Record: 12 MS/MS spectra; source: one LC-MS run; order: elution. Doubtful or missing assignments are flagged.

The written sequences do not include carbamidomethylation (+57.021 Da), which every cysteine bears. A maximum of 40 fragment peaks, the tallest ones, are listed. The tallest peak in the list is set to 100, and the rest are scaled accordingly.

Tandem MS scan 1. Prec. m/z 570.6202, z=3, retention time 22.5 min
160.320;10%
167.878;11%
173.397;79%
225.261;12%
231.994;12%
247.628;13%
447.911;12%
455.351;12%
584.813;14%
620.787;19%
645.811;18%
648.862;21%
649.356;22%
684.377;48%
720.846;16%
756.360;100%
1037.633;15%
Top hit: VVALSGGYTRDEASER (about even)
Neutral mass: 1708.839 Da
Peak assignments:
160.320;10% none
167.878;11% none
173.397;79% none
225.261;12% none
231.994;12% none
247.628;13% none
447.911;12% none
455.351;12% none
584.813;14% none
620.787;19% y11++
645.811;18% none
648.862;21% none
649.356;22% none
684.377;48% none
720.846;16% y13++
756.360;100% y14++
1037.633;15% none

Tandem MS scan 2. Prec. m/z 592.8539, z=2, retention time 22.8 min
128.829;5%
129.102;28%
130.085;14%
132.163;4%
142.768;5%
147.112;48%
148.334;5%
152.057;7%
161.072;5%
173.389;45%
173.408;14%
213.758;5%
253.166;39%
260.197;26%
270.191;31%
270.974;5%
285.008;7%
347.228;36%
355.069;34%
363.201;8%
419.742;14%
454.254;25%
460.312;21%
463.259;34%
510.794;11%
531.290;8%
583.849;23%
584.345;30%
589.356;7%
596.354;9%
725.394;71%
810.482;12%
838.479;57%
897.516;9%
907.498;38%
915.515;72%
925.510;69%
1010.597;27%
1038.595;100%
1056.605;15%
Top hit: LRPTQEISLK (almost certain)
Chemical formula: C52H93N15O16 | Bond coverage: 6 of 9 | From protein: Small ribosomal subunit protein uS4 (rpsD, A0A0D8FYR5) | Organism: Ferrimicrobium acidiphilum | Neutral mass: 1183.693 Da | Order taken from the database: L1-R2, P3-Q5
Peak assignments:
128.829;5% none
129.102;28% y1-H2O+
130.085;14% y1-NH3+
132.163;4% none
142.768;5% none
147.112;48% y1+
148.334;5% none
152.057;7% none
161.072;5% none
173.389;45% none
173.408;14% none
213.758;5% none
253.166;39% b2-NH3+
260.197;26% y2+
270.191;31% b2+
270.974;5% none
285.008;7% none
347.228;36% y3+
355.069;34% none
363.201;8% b6++
419.742;14% b7++
454.254;25% b8-H2O++
460.312;21% y4+
463.259;34% b8++
510.794;11% b9-H2O++
531.290;8% none
583.849;23% prec-H2O++
584.345;30% prec-NH3++
589.356;7% y5+
596.354;9% b5+
725.394;71% b6+
810.482;12% a7+
838.479;57% b7+
897.516;9% a8+
907.498;38% b8-H2O+
915.515;72% y8+
925.510;69% b8+
1010.597;27% a9+
1038.595;100% b9+
1056.605;15% none

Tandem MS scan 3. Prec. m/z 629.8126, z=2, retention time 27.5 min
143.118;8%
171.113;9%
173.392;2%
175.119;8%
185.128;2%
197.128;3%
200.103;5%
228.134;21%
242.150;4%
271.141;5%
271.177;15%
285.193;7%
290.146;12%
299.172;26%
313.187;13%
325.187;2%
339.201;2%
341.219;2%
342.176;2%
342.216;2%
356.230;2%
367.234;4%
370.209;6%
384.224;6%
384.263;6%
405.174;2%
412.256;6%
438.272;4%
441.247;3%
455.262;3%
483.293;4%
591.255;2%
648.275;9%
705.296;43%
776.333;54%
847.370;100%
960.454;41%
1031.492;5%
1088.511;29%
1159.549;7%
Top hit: VAGAIAAGGWDDR (almost certain)
Chemical formula: C54H83N17O18 | Bond coverage: 12 of 12 | From protein: Malyl-CoA lyase (mcl1, A0A0D8FWP4) | Organism: Ferrimicrobium acidiphilum | Neutral mass: 1257.611 Da | Order taken from the database: none
Peak assignments:
143.118;8% a2+
171.113;9% b2+
173.392;2% none
175.119;8% y1+
185.128;2% int AI
197.128;3% none
200.103;5% int AGA
228.134;21% b3+
242.150;4% int GAI
271.141;5% none
271.177;15% a4+
285.193;7% none
290.146;12% y2+
299.172;26% b4+
313.187;13% int AGAI
325.187;2% none
339.201;2% none
341.219;2% none
342.176;2% none
342.216;2% none
356.230;2% none
367.234;4% none
370.209;6% none
384.224;6% none
384.263;6% a5+
405.174;2% y3+
412.256;6% b5+
438.272;4% none
441.247;3% none
455.262;3% none
483.293;4% b6+
591.255;2% y4+
648.275;9% y5+
705.296;43% y6+
776.333;54% y7+
847.370;100% y8+
960.454;41% y9+
1031.492;5% y10+
1088.511;29% y11+
1159.549;7% y12+

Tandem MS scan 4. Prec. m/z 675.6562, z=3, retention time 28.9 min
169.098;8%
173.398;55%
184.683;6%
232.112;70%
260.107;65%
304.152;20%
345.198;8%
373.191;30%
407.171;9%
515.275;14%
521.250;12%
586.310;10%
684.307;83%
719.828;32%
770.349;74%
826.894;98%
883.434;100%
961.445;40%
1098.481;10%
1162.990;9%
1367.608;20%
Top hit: CVIITAPGDHPDIDCVSR (highly likely)
Chemical formula: C84H137N25O29S2 | Bond coverage: 7 of 17 | From protein: Putative isomerase YddE (yddE, A0A0D8FVF8) | Organism: Ferrimicrobium acidiphilum | Neutral mass: 2023.947 Da | Order taken from the database: C1-V2, P7-H10, P11-D14, C15-R18
Peak assignments:
169.098;8% int AP
173.398;55% none
184.683;6% none
232.112;70% a2+
260.107;65% b2+
304.152;20% none
345.198;8% a3+
373.191;30% b3+
407.171;9% int PGDH
515.275;14% none
521.250;12% y4+
586.310;10% none
684.307;83% y12++
719.828;32% y13++
770.349;74% y14++
826.894;98% y15++
883.434;100% y16++
961.445;40% y8+
1098.481;10% none
1162.990;9% none
1367.608;20% y12+

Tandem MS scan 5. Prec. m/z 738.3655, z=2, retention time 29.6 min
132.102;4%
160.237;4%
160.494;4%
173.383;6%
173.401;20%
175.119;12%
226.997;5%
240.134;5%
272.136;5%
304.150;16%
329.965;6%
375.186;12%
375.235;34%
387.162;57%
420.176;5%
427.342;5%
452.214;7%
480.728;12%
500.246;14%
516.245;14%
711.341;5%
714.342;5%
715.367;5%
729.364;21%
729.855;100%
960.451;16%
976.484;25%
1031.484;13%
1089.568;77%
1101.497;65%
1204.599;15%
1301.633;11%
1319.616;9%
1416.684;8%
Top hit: RDDLPNFQDISR (almost certain)
Chemical formula: C62H98N20O22 | Bond coverage: 7 of 11 | From protein: Aspartyl/asparaginyl beta-hydroxylase (FEAC_21390, A0A0D8FS92) | Organism: Ferrimicrobium acidiphilum | Neutral mass: 1474.716 Da | Order taken from the database: P5-N6, F7-D9, I10-S11
Peak assignments:
132.102;4% none
160.237;4% none
160.494;4% none
173.383;6% none
173.401;20% none
175.119;12% y1+
226.997;5% none
240.134;5% none
272.136;5% b2+
304.150;16% none
329.965;6% none
375.186;12% none
375.235;34% y3+
387.162;57% b3+
420.176;5% none
427.342;5% none
452.214;7% none
480.728;12% none
500.246;14% b4+
516.245;14% none
711.341;5% b6+
714.342;5% none
715.367;5% none
729.364;21% prec-H2O++
729.855;100% prec-NH3++
960.451;16% none
976.484;25% y8+
1031.484;13% none
1089.568;77% y9+
1101.497;65% b9+
1204.599;15% y10+
1301.633;11% none
1319.616;9% y11+
1416.684;8% none

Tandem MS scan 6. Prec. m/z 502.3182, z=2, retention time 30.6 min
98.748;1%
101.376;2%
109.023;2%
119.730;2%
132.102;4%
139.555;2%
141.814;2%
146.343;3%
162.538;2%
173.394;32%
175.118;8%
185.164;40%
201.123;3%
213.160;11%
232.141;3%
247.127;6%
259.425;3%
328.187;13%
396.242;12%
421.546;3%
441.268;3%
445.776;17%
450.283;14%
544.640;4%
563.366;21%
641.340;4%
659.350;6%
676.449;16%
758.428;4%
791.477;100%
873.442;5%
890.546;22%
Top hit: IVDLLFKR (almost certain)
Chemical formula: C48H82N12O11 | Bond coverage: 6 of 7 | From protein: ATP-dependent Clp protease ATP-binding subunit ClpC1 (clpC1, A0A0D8FUM5) | Organism: Ferrimicrobium acidiphilum | Neutral mass: 1002.622 Da | Order taken from the database: F6-K7
Peak assignments:
98.748;1% none
101.376;2% none
109.023;2% none
119.730;2% none
132.102;4% none
139.555;2% none
141.814;2% none
146.343;3% none
162.538;2% none
173.394;32% none
175.118;8% y1+
185.164;40% a2+
201.123;3% none
213.160;11% b2+
232.141;3% none
247.127;6% none
259.425;3% none
328.187;13% b3+
396.242;12% y6++
421.546;3% none
441.268;3% b4+
445.776;17% y7++
450.283;14% y3+
544.640;4% none
563.366;21% y4+
641.340;4% none
659.350;6% none
676.449;16% y5+
758.428;4% none
791.477;100% y6+
873.442;5% none
890.546;22% y7+

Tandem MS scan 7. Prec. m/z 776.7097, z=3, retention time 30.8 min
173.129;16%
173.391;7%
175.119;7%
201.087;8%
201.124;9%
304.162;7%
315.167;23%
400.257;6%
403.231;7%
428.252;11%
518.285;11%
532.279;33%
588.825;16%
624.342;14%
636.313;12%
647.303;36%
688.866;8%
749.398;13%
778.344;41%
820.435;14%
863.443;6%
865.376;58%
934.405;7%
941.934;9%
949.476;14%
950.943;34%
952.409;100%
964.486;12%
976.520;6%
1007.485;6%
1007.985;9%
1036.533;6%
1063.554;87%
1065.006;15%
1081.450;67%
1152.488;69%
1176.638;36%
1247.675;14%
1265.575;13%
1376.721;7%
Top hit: SLNLPGHTSGVIAESSMDEVER (almost certain)
Chemical formula: C96H158N28O37S | Bond coverage: 16 of 21 | From protein: Uncharacterized protein (FEAC_13850, A0A0D8FUC5) | Organism: Ferrimicrobium acidiphilum | Neutral mass: 2327.107 Da | Order taken from the database: S1-L2, P5-T8, S9-G10
Peak assignments:
173.129;16% a2+
173.391;7% none
175.119;7% y1+
201.087;8% int AE
201.124;9% b2+
304.162;7% y2+
315.167;23% b3+
400.257;6% a4+
403.231;7% y3+
428.252;11% b4+
518.285;11% none
532.279;33% y4+
588.825;16% b12++
624.342;14% b13++
636.313;12% none
647.303;36% y5+
688.866;8% b14++
749.398;13% none
778.344;41% y6+
820.435;14% b8+
863.443;6% none
865.376;58% y7+
934.405;7% y8-H2O+
941.934;9% y18-H2O++
949.476;14% none
950.943;34% y18++
952.409;100% y8+
964.486;12% b10+
976.520;6% none
1007.485;6% y19++
1007.985;9% y19++ isotope
1036.533;6% none
1063.554;87% b11+
1065.006;15% none
1081.450;67% y9+
1152.488;69% y10+
1176.638;36% b12+
1247.675;14% b13+
1265.575;13% y11+
1376.721;7% b14+

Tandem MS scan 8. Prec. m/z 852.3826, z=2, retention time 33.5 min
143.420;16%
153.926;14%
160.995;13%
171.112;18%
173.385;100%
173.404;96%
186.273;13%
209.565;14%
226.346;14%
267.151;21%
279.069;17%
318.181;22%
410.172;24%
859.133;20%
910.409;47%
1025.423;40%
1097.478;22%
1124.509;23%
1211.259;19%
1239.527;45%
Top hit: AVFFDVDGTM[Oxidation]AETER (highly likely)
Chemical formula: C73H110N18O27S | Bond coverage: 6 of 14 | From protein: Phosphorylated carbohydrates phosphatase (FEAC_25140, A0A0D8FU21) | Organism: Ferrimicrobium acidiphilum | Neutral mass: 1702.751 Da | Order taken from the database: A1-V2, G8-R15
Peak assignments:
143.420;16% none
153.926;14% none
160.995;13% none
171.112;18% b2+
173.385;100% none
173.404;96% none
186.273;13% none
209.565;14% none
226.346;14% none
267.151;21% none
279.069;17% none
318.181;22% b3+
410.172;24% int FFD
859.133;20% none
910.409;47% y8+
1025.423;40% y9+
1097.478;22% none
1124.509;23% y10+
1211.259;19% none
1239.527;45% y11+

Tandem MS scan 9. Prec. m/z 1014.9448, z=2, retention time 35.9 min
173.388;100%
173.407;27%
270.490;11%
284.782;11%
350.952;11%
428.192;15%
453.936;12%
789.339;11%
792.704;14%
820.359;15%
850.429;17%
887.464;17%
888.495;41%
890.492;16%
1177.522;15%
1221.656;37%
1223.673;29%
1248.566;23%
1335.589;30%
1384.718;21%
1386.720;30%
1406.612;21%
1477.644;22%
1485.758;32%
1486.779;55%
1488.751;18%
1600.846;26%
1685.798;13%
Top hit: AFWM[Oxidation]AASGEEIDAVEACR (highly likely)
Chemical formula: C86H129N23O30S2 | Bond coverage: 5 of 17 | From protein: Putative polyketide biosynthesis enoyl-CoA hydratase PksH (pksH, A0A0D8FW65) | Organism: Ferrimicrobium acidiphilum | Neutral mass: 2027.875 Da | Order taken from the database: A1-M4, G8-I11, D12-R18
Peak assignments:
173.388;100% none
173.407;27% none
270.490;11% none
284.782;11% none
350.952;11% none
428.192;15% none
453.936;12% none
789.339;11% none
792.704;14% none
820.359;15% y7+
850.429;17% none
887.464;17% none
888.495;41% none
890.492;16% none
1177.522;15% none
1221.656;37% none
1223.673;29% none
1248.566;23% y11+
1335.589;30% y12+
1384.718;21% none
1386.720;30% none
1406.612;21% y13+
1477.644;22% y14+
1485.758;32% none
1486.779;55% none
1488.751;18% none
1600.846;26% none
1685.798;13% none

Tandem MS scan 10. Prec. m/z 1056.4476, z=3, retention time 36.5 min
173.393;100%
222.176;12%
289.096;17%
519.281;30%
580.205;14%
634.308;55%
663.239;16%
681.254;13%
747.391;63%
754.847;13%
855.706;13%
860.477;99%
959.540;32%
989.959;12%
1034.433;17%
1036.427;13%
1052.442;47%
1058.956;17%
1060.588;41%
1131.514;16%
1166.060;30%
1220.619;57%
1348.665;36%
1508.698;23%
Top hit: EDFGMTGTNVGCDTSSCGACTVLLDGESVK (highly likely)
Chemical formula: C126H203N35O52S4 | Bond coverage: 12 of 29 | From protein: Carbon monoxide dehydrogenase small chain (coxS, A0A0D8FWN7) | Organism: Ferrimicrobium acidiphilum | Neutral mass: 3166.321 Da | Order taken from the database: E1-M5, G7-V10, G11-S16, G18-A19, G26-K30
Peak assignments:
173.393;100% none
222.176;12% none
289.096;17% int CGA
519.281;30% y5+
580.205;14% b5+
634.308;55% y6+
663.239;16% b6-H2O+
681.254;13% b6+
747.391;63% y7+
754.847;13% y14++
855.706;13% none
860.477;99% y8+
959.540;32% y9+
989.959;12% none
1034.433;17% b10-H2O+
1036.427;13% none
1052.442;47% b10+
1058.956;17% none
1060.588;41% y10+
1131.514;16% none
1166.060;30% none
1220.619;57% y11+
1348.665;36% y13+
1508.698;23% y14+

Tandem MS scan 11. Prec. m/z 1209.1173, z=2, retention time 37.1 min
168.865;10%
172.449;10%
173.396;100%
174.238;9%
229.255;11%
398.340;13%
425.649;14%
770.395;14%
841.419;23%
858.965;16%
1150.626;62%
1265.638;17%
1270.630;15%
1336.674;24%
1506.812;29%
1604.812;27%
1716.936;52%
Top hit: DLAGGASEPIGLADPLVAHESELR (highly likely)
Chemical formula: C104H169N29O37 | Bond coverage: 6 of 23 | From protein: Phenylalanine--tRNA ligase beta subunit (pheT, A0A0D8FSR6) | Organism: Ferrimicrobium acidiphilum | Neutral mass: 2416.220 Da | Order taken from the database: D1-E8, P9-I10, G11-L12, P15-V17, A18-R24
Peak assignments:
168.865;10% none
172.449;10% none
173.396;100% none
174.238;9% none
229.255;11% none
398.340;13% none
425.649;14% none
770.395;14% none
841.419;23% y7+
858.965;16% y16++
1150.626;62% y10+
1265.638;17% y11+
1270.630;15% none
1336.674;24% y12+
1506.812;29% y14+
1604.812;27% none
1716.936;52% y16+

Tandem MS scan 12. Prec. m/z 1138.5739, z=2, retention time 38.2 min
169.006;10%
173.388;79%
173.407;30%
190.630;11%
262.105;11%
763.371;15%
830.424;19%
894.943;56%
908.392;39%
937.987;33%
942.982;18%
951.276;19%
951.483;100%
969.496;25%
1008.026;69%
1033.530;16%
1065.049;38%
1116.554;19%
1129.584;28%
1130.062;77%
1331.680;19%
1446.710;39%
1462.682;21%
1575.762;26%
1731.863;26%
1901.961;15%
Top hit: KLYDELRDNLADEGVGLINE (almost certain)
Chemical formula: C98H158N26O36 | Bond coverage: 9 of 19 | From protein: 4-hydroxy-tetrahydrodipicolinate synthase (dapA1, A0A0D8FWS0) | Organism: Ferrimicrobium acidiphilum | Neutral mass: 2275.133 Da | Order taken from the database: K1-D8, L10-D12, G14-V15
Peak assignments:
169.006;10% none
173.388;79% none
173.407;30% none
190.630;11% none
262.105;11% y2+
763.371;15% none
830.424;19% y8+
894.943;56% b16++
908.392;39% none
937.987;33% none
942.982;18% none
951.276;19% none
951.483;100% b17++
969.496;25% none
1008.026;69% b18++
1033.530;16% b8+
1065.049;38% b19++
1116.554;19% none
1129.584;28% y11+
1130.062;77% prec-NH3++
1331.680;19% none
1446.710;39% b12+
1462.682;21% none
1575.762;26% b13+
1731.863;26% b15+
1901.961;15% b17+

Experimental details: The sample material stems from Ferrimicrobium acidiphilum DSM 19497. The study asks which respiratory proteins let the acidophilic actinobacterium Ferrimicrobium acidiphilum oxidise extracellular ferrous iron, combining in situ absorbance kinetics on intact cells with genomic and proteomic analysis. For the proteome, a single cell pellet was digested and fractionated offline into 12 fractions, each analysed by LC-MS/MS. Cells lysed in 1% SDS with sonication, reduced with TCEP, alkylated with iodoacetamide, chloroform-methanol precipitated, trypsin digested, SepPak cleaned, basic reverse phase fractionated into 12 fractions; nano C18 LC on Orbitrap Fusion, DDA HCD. Experimental condition: run type: fraction series; strain: DSM 19497; material: cells; fraction: basic reverse phase fraction 07. enzyme=trypsin. The fragmentation method was HCD, and the measurements were made on Orbitrap Fusion.